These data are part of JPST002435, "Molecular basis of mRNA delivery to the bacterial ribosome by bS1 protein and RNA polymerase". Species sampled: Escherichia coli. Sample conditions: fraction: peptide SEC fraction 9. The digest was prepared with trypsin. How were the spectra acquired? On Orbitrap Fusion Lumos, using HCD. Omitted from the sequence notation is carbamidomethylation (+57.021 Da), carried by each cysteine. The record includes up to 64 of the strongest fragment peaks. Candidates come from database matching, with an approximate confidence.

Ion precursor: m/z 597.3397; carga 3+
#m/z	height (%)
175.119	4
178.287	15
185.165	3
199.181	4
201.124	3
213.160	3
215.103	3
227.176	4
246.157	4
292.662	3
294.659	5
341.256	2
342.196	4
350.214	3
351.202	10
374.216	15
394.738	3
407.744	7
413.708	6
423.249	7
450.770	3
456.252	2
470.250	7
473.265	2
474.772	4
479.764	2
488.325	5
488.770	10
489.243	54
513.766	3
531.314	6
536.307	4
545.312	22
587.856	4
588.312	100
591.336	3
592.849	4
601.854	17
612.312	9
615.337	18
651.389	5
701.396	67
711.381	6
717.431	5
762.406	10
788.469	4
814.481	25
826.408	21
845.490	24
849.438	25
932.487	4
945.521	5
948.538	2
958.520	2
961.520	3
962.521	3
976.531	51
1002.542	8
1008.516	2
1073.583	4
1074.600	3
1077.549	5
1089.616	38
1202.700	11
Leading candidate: KVLFTQAGMLLVDQAR
Match confidence: 0.99
Also possible: nothing close
PTMs: none; Chemical formula: C80H136N22O22S; Calculated mass: 1788.9920 Da; Bond coverage: 12 of 15; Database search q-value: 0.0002; Source protein: Hydrogen peroxide-inducible genes activator (oxyR, P0ACQ6); Protein positions: 54-69; Organism: Escherichia coli; Neutral mass: 1788.997 Da
Fragment assignments: 175.12 is y1, 246.16 is y2, 374.22 is y3, 489.24 is y4, 588.31 is y5, 294.66 is y5++, 701.40 is y6, 351.20 is y6++, 814.48 is y7, 407.74 is y7++, 945.52 is y8, 473.27 is y8++, 1002.54 is y9, 1073.58 is y10, 341.26 is b3, 488.33 is b4, 717.43 is b6, 788.47 is b7, 394.74 is b7++, 845.49 is b8, 423.25 is b8++, 976.53 is b9, 488.77 is b9++, 1089.62 is b10, 545.31 is b10++, 1202.70 is b11, 601.85 is b11++, 651.39 is b12++, 342.20 is y6-H2O++, 350.21 is b6-H2O++, 958.52 is b9-H2O, 479.76 is b9-H2O++, 536.31 is b10-H2O++, 592.85 is b11-H2O++, 948.54 is a9, 591.34 is precursor-H2O+++, 185.17 is int. VL-CO, 199.18 is int. LL-CO, 213.16 is int. VL, 215.10 is int. VD, 227.18 is int. LL
Apparently also in the isolation window: GDRSPVVDISFPEIEK/3 at m/z 596.65, with 612.31 is b6, 615.34 is y5, 711.38 is b7, 762.41 is y6, 826.41 is b8, 849.44 is y7, 962.52 is y8, 1077.55 is y9